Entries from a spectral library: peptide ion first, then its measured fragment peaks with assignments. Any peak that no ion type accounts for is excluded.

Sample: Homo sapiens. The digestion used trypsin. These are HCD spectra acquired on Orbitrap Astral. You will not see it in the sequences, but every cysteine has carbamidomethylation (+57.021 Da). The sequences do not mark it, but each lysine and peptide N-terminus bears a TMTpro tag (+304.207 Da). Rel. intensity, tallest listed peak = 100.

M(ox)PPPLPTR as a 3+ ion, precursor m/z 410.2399
BEGIN PEAKS
158.092, 2% y1-NH3
167.117, 6% internal PP-CO
171.112, 2% internal PT-CO
175.119, 14% y1
183.149, 3% internal PL-CO
195.113, 2% internal PP
199.107, 3% internal PT
211.144, 2% internal PL
259.139, 3% y2-NH3
276.166, 2% y2
292.181, 4% y5^2
305.214, 28% cleaved tag
308.196, 2% internal PPL
340.708, 18% y6^2
356.192, 15% y3-NH3
373.219, 31% y3
388.906, 7% prec-CH4SO^3
389.236, 4% y7^2
452.251, 100% b1
469.276, 2% y4-NH3
486.303, 10% y4
549.302, 3% b2
566.328, 2% y5-NH3
583.356, 69% y5
663.380, 2% y6-NH3
680.409, 22% y6
777.463, 8% y7
END PEAKS
Est. probability: 99%